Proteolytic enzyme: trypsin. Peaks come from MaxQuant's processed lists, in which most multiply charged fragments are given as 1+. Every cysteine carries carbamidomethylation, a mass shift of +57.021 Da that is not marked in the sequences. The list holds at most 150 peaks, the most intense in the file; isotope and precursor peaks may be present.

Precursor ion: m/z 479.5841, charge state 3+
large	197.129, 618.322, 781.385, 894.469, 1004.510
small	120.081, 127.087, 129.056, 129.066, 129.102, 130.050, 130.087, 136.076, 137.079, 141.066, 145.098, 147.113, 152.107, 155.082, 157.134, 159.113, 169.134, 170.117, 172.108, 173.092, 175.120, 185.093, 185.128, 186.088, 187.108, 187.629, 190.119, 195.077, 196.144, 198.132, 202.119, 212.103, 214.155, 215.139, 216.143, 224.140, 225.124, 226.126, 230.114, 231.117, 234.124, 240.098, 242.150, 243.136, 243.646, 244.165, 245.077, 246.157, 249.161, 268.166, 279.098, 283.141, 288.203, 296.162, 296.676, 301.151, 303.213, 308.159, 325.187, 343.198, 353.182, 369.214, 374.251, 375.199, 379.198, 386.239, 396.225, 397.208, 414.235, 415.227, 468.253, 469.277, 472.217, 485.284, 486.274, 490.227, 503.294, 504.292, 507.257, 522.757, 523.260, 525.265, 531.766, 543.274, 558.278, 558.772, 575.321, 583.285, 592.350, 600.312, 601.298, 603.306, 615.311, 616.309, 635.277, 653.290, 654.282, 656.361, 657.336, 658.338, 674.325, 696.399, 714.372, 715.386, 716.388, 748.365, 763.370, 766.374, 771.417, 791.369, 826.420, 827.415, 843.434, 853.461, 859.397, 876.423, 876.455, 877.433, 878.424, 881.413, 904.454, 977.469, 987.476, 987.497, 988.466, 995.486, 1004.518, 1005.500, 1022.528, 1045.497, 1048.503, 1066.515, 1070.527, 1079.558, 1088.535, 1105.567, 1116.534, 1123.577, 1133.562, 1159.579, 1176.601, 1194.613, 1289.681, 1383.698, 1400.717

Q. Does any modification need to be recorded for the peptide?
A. No, there is none to report.

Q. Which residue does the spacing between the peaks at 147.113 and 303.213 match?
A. That is a gap of 156.100, so it matches arginine (R) (residue mass 156.101).

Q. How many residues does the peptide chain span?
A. The peptide is 12 residues long.

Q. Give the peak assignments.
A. 147.11 = y1 +K, 303.21 = y2 +R, 374.25 = y3 +A, 187.63 = y3^2+, 503.29 = y4 +E, 618.32 = y5 +D, 781.39 = y6 +Y, 894.47 = y7 +I, 1022.53 = y8 +Q, 1123.58 = y9 +T, 375.20 = y9^3+, 1194.61 = y10 +A, 243.14 = b2 +EL, 543.27 = b5 +ATQ, 656.36 = b6 +I, 129.10 = y1-H2O, 130.09 = y1-NH3, 485.28 = y4-H2O, 600.31 = y5-H2O, 601.30 = y5-NH3, 301.15 = y5-NH3^2+, 763.37 = y6-H2O, 876.46 = y7-H2O, 1004.52 = y8-H2O, 1005.50 = y8-NH3, 1105.57 = y9-H2O, 1176.60 = y10-H2O, 1289.68 = y11-H2O, 225.12 = b2-H2O, 296.16 = b3-H2O, 397.21 = b4-H2O, 525.27 = b5-H2O, 215.14 = a2, 145.10 = internal-AT-CO, 155.08 = internal-AT-H2O, 157.13 = internal-LA-CO, 173.09 = internal-AT, 185.13 = internal-LA, 202.12 = internal-TQ-CO, 212.10 = internal-TQ-H2O, 214.16 = internal-QI-CO, 230.11 = internal-TQ, 242.15 = internal-QI, 245.08 = internal-DE, 279.10 = internal-YD, 325.19 = internal-TQI-H2O, 343.20 = internal-TQI, 414.24 = internal-LATQ, 472.22 = internal-DEAR, 136.08 = Y immonium, 137.08 = Y immonium M+1, 216.14 = a2 M+1, 226.13 = b2-H2O M+1, 231.12 = internal-TQ M+1

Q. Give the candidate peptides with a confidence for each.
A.
* ELATQIYDEARK	99%